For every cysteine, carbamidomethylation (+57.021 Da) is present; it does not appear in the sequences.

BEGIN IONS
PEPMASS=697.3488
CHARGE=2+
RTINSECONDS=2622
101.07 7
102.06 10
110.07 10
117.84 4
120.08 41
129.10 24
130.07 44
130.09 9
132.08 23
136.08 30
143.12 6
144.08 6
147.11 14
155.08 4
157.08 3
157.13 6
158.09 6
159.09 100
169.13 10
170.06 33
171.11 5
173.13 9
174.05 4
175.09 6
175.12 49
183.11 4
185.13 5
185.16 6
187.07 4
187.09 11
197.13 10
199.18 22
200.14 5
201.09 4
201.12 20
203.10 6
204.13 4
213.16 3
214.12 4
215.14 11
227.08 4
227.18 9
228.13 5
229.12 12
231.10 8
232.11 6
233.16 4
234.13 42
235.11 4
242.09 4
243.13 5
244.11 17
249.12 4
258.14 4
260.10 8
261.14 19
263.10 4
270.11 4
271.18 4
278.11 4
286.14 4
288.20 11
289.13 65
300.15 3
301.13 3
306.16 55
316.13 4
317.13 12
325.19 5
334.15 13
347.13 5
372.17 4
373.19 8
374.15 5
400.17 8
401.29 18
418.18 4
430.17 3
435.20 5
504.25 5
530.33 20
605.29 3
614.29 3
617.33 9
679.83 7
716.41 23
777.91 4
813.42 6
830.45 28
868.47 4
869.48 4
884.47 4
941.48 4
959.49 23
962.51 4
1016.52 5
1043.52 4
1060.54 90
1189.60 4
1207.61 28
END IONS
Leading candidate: WFTENWELIR
Estimated probability: 0.99
Other possibilities: none found
Modified residues: none; Chemical formula: C67H92N16O17; Theoretical neutral mass: 1392.6826 Da; Bond coverage: 9 of 9; Protein: UDP-glucose 4-epimerase related protein (MTH_375, O26475); Location: 318-327; Neutral mass: 1392.683 Da; Residues the ladder does not order: none
Matched peaks: 102.06 -> E immonium, 120.08 -> F immonium, 158.09 -> y1-NH3, 159.09 -> W immonium, 175.12 -> y1, 199.18 -> int(LI-CO), 203.10 -> int(TE-CO), 215.14 -> int(EL-CO), 227.18 -> int(LI), 231.10 -> int(TE), 243.13 -> int(EL), 249.12 -> int(FT), 271.18 -> y2-NH3, 288.20 -> y2, 301.13 -> int(NW), 306.16 -> a2, 316.13 -> int(WE), 334.15 -> b2, 401.29 -> y3, 430.17 -> int(ENW), 435.20 -> b3, 530.33 -> y4, 716.41 -> y5, 813.42 -> y6-NH3, 830.45 -> y6, 941.48 -> y7-H2O, 959.49 -> y7, 1060.54 -> y8, 1189.60 -> y9-H2O, 1207.61 -> y9

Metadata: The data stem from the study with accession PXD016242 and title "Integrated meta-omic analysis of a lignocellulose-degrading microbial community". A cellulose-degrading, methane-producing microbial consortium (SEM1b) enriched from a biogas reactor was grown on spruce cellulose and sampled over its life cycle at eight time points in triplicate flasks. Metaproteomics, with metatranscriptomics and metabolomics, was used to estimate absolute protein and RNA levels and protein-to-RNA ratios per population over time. Sample conditions: organism: SEM1b microbial consortium (Ruminiclostridium thermocellum, Coprothermobacter proteolyticus, Methanothermobacter thermautotrophicus and others); material: cells from culture; medium: spruce cellulose medium; time: 13 h. Enzyme: trypsin. Precursors were fragmented using HCD; instrument: Q Exactive.